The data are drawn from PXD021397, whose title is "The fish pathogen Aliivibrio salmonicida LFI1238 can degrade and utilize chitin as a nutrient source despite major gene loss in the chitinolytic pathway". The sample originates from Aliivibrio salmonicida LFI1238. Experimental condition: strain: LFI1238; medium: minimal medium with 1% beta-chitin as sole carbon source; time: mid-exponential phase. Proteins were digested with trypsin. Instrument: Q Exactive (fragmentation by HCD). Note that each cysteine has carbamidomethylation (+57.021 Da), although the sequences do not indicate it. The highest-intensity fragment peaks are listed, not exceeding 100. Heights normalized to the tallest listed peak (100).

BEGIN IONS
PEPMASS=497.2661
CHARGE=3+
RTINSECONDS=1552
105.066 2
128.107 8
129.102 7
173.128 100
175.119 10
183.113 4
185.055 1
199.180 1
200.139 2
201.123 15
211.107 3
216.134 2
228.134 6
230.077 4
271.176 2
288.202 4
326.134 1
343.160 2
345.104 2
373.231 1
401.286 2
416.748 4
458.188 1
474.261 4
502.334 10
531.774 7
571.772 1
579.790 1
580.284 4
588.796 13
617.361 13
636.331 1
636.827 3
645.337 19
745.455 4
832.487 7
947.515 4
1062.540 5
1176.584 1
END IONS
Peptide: SILNDDSKDTILR, confident
Calculated monoisotopic mass: 1488.7784 Da
Precursor mass error: -1.3 ppm
Intensity explained: 91%
Species: Aliivibrio salmonicida
Observed mass: 1488.776 Da
Peaks accounted for:
173.13,a2
175.12,y1
183.11,b2-H2O
200.14,LN-CO internal
201.12,b2
216.13,SK internal
228.13,LN internal
230.08,ND internal
271.18,y2-NH3
288.20,y2
343.16,LND internal
345.10,NDD internal
373.23,y6²⁺
401.29,y3
416.75,y7²⁺
458.19,LNDD internal
474.26,y8²⁺
502.33,y4
531.77,y9²⁺
579.79,y10-H2O²⁺
580.28,y10-NH3²⁺
588.80,y10²⁺
617.36,y5
636.33,y11-H2O²⁺
636.83,y11-NH3²⁺
645.34,y11²⁺
745.46,y6
832.49,y7
947.52,y8
1062.54,y9
1176.58,y10